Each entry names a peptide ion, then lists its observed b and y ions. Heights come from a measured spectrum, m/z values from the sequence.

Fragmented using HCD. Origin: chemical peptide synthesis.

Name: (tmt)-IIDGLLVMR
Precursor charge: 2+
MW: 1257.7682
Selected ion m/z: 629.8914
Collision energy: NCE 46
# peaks
[175.1190] 100 [y(1)]
[628.3867] 95 [b(4)]
[688.4174] 93 [y(6)]
[741.4708] 76 [b(5)]
[343.2543] 54 [b(1)]
[571.3653] 53 [b(3)]
[854.5549] 20 [b(6)]
[456.3383] 18 [b(2)]
[306.1594] 16 [y(2)]
[405.2278] 10 [y(3)]
[916.5284] 10 [y(8)]
[803.4444] 8 [y(7)]
[518.3119] 7 [y(4)]
[631.3960] 3 [y(5)]
[953.6233] 1 [b(7)]

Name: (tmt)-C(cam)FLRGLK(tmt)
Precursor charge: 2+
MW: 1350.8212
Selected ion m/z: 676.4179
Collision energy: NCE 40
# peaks
[390.2009] 100 [b(1)]
[376.2757] 88 [y(1)]
[546.3813] 88 [y(3)]
[537.2693] 66 [b(2)]
[650.3533] 56 [b(3)]
[806.4545] 30 [b(4)]
[489.3598] 19 [y(2)]
[976.5600] 17 [b(6)]
[481.8211] 14 [y(6)²⁺]
[962.6348] 13 [y(6)]
[702.4824] 11 [y(4)]
[863.4759] 11 [b(5)]
[403.7309] 9 [b(4)²⁺]
[351.7448] 8 [y(4)²⁺]
[815.5665] 7 [y(5)]

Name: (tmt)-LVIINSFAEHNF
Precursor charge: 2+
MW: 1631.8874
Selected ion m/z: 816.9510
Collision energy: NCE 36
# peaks
[555.4067] 100 [b(3)]
[442.3227] 80 [b(2)]
[1216.7139] 78 [b(9)]
[668.4908] 64 [b(4)]
[869.5658] 62 [b(6)]
[417.1881] 61 [y(3)]
[343.2543] 48 [b(1)]
[782.5338] 47 [b(5)]
[1087.6713] 47 [b(8)]
[677.3900] 34 [b(10)²⁺]
[1016.6342] 32 [b(7)]
[734.4115] 31 [b(11)²⁺]
[280.1292] 17 [y(2)]
[546.2307] 9 [y(4)]
[617.2678] 8 [y(5)]
[851.3682] 3 [y(7)]
[1290.6477] 3 [y(11)]
[166.0863] 2 [y(1)]
[965.4112] 2 [y(8)]
[1078.4952] 2 [y(9)]
[1191.5793] 2 [y(10)]

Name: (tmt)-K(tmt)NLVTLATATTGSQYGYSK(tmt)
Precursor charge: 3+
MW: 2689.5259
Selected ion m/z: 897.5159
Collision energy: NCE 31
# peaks
[599.8998] 100 [b(7)²⁺]
[683.3926] 96 [y(4)]
[846.4559] 83 [y(5)]
[650.4236] 76 [b(8)²⁺]
[376.2757] 72 [y(1)]
[564.3813] 63 [b(6)²⁺]
[1118.5680] 62 [y(8)]
[685.9422] 55 [b(9)²⁺]
[507.8392] 47 [b(5)²⁺]
[736.4661] 47 [b(10)²⁺]
[463.3078] 42 [y(2)]
[1219.6156] 41 [y(9)]
[1320.6633] 39 [y(10)]
[1061.5465] 34 [y(7)]
[923.0460] 30 [b(14)²⁺]
[457.3154] 28 [b(4)²⁺]
[626.3711] 26 [y(3)]
[974.5145] 22 [y(6)]
[859.0167] 20 [b(13)²⁺]
[1004.5776] 18 [b(15)²⁺]
[815.5006] 16 [b(12)²⁺]
[913.6235] 16 [b(4)]
[1198.7924] 16 [b(7)]
[1127.7552] 14 [b(6)]
[1492.7480] 14 [y(12)]
[1391.7004] 13 [y(11)]
[1033.0884] 11 [b(16)²⁺]
[407.7812] 10 [b(3)²⁺]
[1299.8401] 10 [b(8)]
[1563.7853] 10 [y(13)]
[786.9899] 9 [b(11)²⁺]
[1014.6712] 9 [b(5)]